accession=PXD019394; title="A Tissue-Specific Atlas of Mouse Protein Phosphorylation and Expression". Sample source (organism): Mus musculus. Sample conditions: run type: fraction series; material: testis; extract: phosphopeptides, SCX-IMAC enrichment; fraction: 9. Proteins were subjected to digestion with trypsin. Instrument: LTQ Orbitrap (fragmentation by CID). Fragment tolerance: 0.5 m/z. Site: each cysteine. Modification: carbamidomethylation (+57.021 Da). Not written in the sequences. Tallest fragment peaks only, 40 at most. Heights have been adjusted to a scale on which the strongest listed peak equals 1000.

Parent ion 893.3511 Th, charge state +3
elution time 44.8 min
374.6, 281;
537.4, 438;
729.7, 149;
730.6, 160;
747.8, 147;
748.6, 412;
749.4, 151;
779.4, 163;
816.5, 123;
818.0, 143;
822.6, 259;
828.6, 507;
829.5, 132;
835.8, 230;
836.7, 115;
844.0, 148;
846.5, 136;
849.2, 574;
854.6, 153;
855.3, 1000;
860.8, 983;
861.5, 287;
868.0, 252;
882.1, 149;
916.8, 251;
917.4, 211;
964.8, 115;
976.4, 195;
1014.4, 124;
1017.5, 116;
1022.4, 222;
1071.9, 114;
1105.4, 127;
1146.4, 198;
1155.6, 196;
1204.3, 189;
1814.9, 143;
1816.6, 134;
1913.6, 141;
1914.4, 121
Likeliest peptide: QRPSYDVFEDS[Phospho]DDS[Phospho]EPGGPPAPR (confidence 0.85) or something else (confidence 0.15)
Modifications: phosphorylation on S11 and phosphorylation on S14; Chemical formula: C107H158N30O47P2; Mass error: -2.1 ppm; Cleavages seen: 6 of 22; Stretches of unproven order: Q1-V7, F8-D13, S14-E15, P19-A21, P22-R23
Interpreted peaks: y5 = 537.4, y8 = 748.6, b7 = 846.5, b13^2+ = 818.0, b16^2+ = 1014.4, b18^2+ = 1071.9, b21^2+ = 1204.3, y16-H3PO4^2+ = 868.0, b7-H2O = 828.6, b8-NH3 = 976.4, b18-H3PO4^2+ = 1022.4, y8^2+ or b6^2+ = 374.6, y16^2+ or b15-H3PO4^2+ = 916.8, y19^2+ or b9-NH3 = 1105.4, b15-NH3 or y17-H2O = 1913.6, precursor-H3PO4^3+ = 860.8, y8 iso1 = 749.4, b7-H2O iso1 = 829.5